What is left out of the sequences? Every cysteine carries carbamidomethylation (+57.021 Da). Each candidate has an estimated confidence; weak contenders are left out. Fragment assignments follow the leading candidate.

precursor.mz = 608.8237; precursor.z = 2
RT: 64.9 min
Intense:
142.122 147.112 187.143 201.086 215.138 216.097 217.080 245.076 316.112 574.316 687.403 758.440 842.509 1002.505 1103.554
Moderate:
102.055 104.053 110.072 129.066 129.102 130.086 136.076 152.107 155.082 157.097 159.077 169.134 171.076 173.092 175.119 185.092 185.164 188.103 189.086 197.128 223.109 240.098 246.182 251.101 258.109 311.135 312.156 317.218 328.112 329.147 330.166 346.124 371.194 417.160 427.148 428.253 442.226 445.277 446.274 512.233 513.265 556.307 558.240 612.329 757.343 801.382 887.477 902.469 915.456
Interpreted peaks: none
Proposed sequence: unidentified

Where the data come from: The protein sample was treated with trypsin for digestion. The instrument in this experiment was Q Exactive; ions were fragmented by HCD.